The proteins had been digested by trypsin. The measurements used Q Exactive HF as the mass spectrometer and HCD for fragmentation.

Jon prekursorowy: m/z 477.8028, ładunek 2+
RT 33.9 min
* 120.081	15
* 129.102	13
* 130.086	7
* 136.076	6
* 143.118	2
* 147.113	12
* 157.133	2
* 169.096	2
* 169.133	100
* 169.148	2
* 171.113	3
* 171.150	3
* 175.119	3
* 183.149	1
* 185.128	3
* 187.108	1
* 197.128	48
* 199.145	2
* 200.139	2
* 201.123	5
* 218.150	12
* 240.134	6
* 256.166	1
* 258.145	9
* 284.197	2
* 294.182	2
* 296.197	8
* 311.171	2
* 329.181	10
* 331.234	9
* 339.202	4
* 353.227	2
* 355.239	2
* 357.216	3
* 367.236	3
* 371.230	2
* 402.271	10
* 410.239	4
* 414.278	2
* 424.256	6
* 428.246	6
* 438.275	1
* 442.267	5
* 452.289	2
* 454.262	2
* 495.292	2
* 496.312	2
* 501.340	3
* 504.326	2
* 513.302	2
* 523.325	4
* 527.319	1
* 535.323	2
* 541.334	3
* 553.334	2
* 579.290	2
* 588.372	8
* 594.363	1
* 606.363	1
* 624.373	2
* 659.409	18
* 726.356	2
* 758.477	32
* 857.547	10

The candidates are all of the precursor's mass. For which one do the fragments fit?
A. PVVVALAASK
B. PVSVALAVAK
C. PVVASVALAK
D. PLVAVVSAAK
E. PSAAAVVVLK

C fits best.

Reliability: confident
Matched peaks:
mz,ion
129.102,y1-H2O
130.086,y1-NH3
143.118,internal VA-CO
147.113,y1
157.133,internal AL-CO
169.096,internal SV-H2O
169.133,a2
171.113,internal VA
171.150,internal VV-CO
185.128,internal AL
187.108,internal SV
197.128,b2
199.145,internal VV
200.139,y2-H2O
201.123,y2-NH3
218.150,y2
240.134,internal VAS-H2O
256.166,internal ALA
258.145,internal VAS
284.197,internal VAL
296.197,b3
329.181,internal ASVA
331.234,y3
357.216,internal VVAS
367.236,b4
371.230,y8-NH3++
402.271,y4
454.262,b5
501.340,y5
535.323,b6-H2O
553.334,b6
588.372,y6
606.363,b7-H2O
624.373,b7
659.409,y7
758.477,y8
857.547,y9